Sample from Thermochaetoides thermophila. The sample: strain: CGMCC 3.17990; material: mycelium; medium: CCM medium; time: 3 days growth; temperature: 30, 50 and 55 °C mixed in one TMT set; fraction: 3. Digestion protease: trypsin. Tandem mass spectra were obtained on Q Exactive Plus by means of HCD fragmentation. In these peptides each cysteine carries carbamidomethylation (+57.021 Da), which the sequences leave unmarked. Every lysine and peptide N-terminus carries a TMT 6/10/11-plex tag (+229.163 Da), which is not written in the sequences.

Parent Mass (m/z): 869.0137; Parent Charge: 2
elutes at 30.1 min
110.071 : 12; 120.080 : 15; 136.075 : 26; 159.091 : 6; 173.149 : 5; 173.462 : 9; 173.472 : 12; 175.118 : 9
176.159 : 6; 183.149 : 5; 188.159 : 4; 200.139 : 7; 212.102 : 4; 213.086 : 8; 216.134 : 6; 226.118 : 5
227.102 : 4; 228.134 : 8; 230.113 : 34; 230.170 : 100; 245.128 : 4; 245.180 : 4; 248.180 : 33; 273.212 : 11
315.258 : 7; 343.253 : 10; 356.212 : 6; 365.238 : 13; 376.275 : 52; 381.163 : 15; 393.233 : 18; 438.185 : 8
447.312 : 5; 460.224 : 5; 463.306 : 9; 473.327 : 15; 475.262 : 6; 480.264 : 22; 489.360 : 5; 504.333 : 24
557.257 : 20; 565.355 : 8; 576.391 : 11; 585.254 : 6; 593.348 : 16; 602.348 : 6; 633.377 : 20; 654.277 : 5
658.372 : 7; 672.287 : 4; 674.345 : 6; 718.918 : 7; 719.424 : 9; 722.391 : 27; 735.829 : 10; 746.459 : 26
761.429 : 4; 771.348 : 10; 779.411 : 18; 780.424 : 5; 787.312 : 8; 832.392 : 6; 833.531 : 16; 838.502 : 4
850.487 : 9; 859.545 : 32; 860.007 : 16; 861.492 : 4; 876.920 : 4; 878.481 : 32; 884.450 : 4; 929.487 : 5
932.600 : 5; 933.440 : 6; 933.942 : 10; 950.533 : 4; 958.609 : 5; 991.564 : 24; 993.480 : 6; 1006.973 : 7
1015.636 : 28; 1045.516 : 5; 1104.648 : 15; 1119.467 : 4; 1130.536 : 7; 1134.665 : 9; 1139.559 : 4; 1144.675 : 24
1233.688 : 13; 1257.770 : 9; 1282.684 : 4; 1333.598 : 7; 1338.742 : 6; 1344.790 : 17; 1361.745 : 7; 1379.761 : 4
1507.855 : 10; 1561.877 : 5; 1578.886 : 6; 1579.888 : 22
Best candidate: YSIEGVLLEQK
Confidence in the match: firm
Mods: only the fixed ones | Elemental formula: C74[13C]8H135N15[15N]2O23 | Monoisotopic mass: 1736.0126 Da | Error: +0.2 ppm | Explained intensity: 50% | Bond coverage: 10 of 10 | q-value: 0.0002 | Source protein: Putative ubiquitin fusion degradation protein (CTHT_0001560, G0RZ35) | Residues: 598-608 | Measured neutral mass: 1736.013 Da
Identified fragments: 376.275 y1, 504.333 y2, 633.377 y3, 746.459 y4, 859.545 y5, 958.609 y6, 1015.636 y7, 1144.675 y8, 1344.790 y10, 393.233 b1, 480.264 b2, 593.348 b3, 722.391 b4, 779.411 b5, 878.481 b6, 991.564 b7, 1104.648 b8, 1233.688 b9, 1361.745 b10, 365.238 a1, 565.355 a3, 850.487 a6, 860.007 p-H2O²⁺, 136.075 imm Y, 230.170 tag ion